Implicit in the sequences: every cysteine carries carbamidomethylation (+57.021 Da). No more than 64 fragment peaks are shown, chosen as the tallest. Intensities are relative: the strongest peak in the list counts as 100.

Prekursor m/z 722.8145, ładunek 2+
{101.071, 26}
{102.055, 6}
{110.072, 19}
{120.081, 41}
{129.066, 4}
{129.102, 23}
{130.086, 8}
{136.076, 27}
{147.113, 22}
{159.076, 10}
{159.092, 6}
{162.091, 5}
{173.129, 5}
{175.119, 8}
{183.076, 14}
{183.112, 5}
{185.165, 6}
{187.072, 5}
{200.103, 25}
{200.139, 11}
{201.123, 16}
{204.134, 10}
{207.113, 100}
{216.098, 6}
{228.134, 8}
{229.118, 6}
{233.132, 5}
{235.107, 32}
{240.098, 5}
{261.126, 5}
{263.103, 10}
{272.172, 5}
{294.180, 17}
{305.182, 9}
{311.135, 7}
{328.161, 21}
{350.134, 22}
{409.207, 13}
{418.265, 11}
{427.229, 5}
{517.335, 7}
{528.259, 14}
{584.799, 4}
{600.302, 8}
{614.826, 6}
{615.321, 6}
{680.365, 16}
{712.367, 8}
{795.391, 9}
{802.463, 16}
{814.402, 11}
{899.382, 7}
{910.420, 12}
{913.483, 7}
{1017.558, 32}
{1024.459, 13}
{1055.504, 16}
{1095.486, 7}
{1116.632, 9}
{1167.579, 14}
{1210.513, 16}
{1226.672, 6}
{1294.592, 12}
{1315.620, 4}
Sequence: SFDANDDGTLDFK
How sure: 99%
Alternative assignments: none
Chemical formula: C62H89N15O25
Monoisotopic mass: 1443.6154 Da
Share of listed intensity explained: 41%
Backbone bonds with an ion: 9 of 12
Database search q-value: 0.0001
Protein: Recoverin 3 (rcvrn3, Q1LUD3)
Protein's organism: Danio rerio
Measured neutral mass: 1443.614 Da
Assignments:
y1 147.11
y2 294.18
y3 409.21
y6 680.37
y7 795.39
y8 910.42
y9 1024.46
y10 1095.49
y11 1210.51
b2 235.11
b3 350.13
y1-H2O 129.10
y1-NH3 130.09
a2 207.11
immonium F 120.08

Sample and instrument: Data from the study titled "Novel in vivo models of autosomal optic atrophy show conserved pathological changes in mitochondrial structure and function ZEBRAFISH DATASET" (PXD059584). Origin (species): Danio rerio. Experimental condition: material: larval heads. Enzyme used for proteolysis: trypsin. Source instrument: Q Exactive. Fragments with a clear isotope pattern were recalculated as singly charged ions.